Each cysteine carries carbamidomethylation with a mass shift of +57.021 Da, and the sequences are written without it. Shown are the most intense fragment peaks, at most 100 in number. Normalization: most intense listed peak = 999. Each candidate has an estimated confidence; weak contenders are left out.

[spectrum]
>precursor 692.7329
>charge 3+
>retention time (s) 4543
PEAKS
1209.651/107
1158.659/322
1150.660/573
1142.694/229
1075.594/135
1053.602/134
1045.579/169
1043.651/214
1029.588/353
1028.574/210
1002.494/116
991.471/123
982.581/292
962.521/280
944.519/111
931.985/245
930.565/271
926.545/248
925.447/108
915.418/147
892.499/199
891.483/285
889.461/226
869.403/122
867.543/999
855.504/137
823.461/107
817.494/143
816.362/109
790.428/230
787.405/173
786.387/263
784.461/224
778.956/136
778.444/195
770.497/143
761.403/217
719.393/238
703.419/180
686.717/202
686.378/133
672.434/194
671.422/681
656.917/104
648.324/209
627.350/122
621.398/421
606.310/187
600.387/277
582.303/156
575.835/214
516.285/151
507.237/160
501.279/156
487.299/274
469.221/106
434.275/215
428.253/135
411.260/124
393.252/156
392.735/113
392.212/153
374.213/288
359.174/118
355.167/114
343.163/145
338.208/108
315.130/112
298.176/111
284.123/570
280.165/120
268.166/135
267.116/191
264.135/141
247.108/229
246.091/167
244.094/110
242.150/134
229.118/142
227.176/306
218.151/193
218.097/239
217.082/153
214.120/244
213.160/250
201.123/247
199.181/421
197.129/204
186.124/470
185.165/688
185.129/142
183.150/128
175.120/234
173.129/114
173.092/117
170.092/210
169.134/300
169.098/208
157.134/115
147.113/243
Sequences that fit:
1. PLSLPLYAAPADPVALLAQR - 0.99
Modifications: none | Elemental formula: C97H158N24O26 | Monoisotopic mass: 2075.1779 Da | Precursor mass error: -0.5 ppm | Share of listed intensity explained: 35% | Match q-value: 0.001 | From protein: Insecticidal toxin complex protein TccB (GPY51_13265, A0A6L9JTC1) | Position in protein: 1013-1032 | Organism: Photorhabdus laumondii | Measured neutral mass: 2075.177 Da
Assigned peaks:
mz,ion
175.12,y1
183.15,a2
268.17,internal PVA
280.17,b3-H2O
284.12,internal PAD
298.18,b3
355.17,internal APAD
374.21,y3
393.25,b4-H2O
411.26,b4
434.28,y8(2+)
487.30,y4
516.29,internal PLYAA
575.84,y11(2+)
600.39,y5
621.40,b6
671.42,y6
672.43,y6 isotope
719.39,y14-H2O(2+)
770.50,y7
784.46,b7
855.50,b8
867.54,y8
926.55,b9
982.58,y9
1053.60,y10
1150.66,y11
1209.65,b12

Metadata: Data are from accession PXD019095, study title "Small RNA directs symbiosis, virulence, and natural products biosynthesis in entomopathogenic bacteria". The specimen is from Photorhabdus laumondii. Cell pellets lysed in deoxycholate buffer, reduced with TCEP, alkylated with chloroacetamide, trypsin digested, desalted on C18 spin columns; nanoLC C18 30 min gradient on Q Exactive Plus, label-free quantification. Proteins were cut into peptides with trypsin.